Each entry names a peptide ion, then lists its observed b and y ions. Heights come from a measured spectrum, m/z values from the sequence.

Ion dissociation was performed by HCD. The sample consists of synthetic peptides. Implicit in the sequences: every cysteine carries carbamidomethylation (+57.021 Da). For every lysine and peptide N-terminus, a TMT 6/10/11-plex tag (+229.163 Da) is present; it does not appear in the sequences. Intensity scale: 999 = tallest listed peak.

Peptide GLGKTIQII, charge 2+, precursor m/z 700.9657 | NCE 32
<pre>
132.10	10 (y1+),
245.19	10 (y2+),
287.19	30 (b1+),
373.24	10 (y3+),
400.28	70 (b2+),
407.78	30 (b4++),
458.31	80 (b5++),
514.85	270 (b6++),
578.88	999 (b7++),
635.42	689 (b8++),
814.56	10 (b4+),
915.60	20 (b5+),
1001.66	40 (y7+),
1028.69	30 (b6+),
1114.74	20 (y8+),
1156.75	10 (b7+)
</pre>

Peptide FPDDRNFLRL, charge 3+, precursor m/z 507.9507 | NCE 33
<pre>
132.10	10 (y1+),
288.20	10 (y2+),
377.24	90 (b1+),
401.29	20 (y3+),
409.75	160 (y6++),
430.73	20 (b5++),
467.27	999 (y7++),
487.75	20 (b6++),
548.36	20 (y4+),
561.28	20 (b7++),
573.31	20 (y9++),
589.32	380 (b3+),
617.82	20 (b8++),
662.40	20 (y5+),
704.35	30 (b4+)
</pre>

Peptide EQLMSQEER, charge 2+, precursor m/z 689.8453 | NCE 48
<pre>
175.12	999 (y1+),
304.16	589 (y2+),
359.21	649 (b1+),
433.20	50 (y3+),
487.27	939 (b2+),
561.26	40 (y4+),
600.36	509 (b3+),
648.29	70 (y5+),
731.40	180 (b4+),
779.34	50 (y6+),
818.43	70 (b5+),
892.42	30 (y7+),
946.49	20 (b6+),
1020.48	40 (y8+)
</pre>

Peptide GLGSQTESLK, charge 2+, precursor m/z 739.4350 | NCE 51
<pre>
287.19	999 (b1+),
376.28	270 (y1+),
400.28	310 (b2+),
457.30	360 (b3+),
489.36	60 (y2+),
544.33	220 (b4+),
576.39	80 (y3+),
672.39	170 (b5+),
773.44	50 (b6+),
806.48	10 (y5+),
902.48	40 (b7+)
</pre>

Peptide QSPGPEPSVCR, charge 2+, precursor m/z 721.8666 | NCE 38
<pre>
175.12	410 (y1+),
335.15	60 (y2+),
358.23	999 (b1+),
434.22	50 (y3+),
445.26	949 (b2+),
499.74	60 (y9++),
521.25	30 (y4+),
542.31	50 (b3+),
599.34	270 (b4+),
618.30	989 (y5+),
825.43	619 (b6+),
844.40	90 (y7+),
901.42	130 (y8+),
998.47	589 (y9+),
1009.52	80 (b8+),
1085.50	340 (y10+),
1108.58	40 (b9+)
</pre>

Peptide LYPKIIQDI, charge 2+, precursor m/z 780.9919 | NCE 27
<pre>
343.25	260 (b1+),
375.19	30 (y3+),
480.82	40 (b4++),
506.32	280 (b2+),
537.36	170 (b5++),
593.90	330 (b6++),
609.87	40 (y8++),
657.93	400 (b7++),
715.44	999 (b8++),
1055.67	200 (y7+),
1073.71	20 (b5+),
1186.80	20 (b6+),
1218.73	110 (y8+)
</pre>

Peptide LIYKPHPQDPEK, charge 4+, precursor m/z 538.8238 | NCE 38
<pre>
301.69	120 (y3++),
343.25	90 (b1+),
359.20	10 (y4++),
376.28	190 (y1+),
404.26	40 (b6+++),
456.34	70 (b2+),
471.76	160 (y6++),
479.30	70 (b8+++),
488.83	549 (b4++),
505.32	100 (y2+),
511.96	10 (y9+++),
517.64	230 (b9+++),
537.36	60 (b5++),
593.01	10 (b11+++),
602.37	879 (y3+),
604.01	10 (y11+++),
605.89	999 (b6++),
619.40	30 (b3+),
717.40	180 (y4+),
775.96	70 (b9++),
845.46	30 (y5+),
942.51	30 (y6+),
976.66	10 (b4+)
</pre>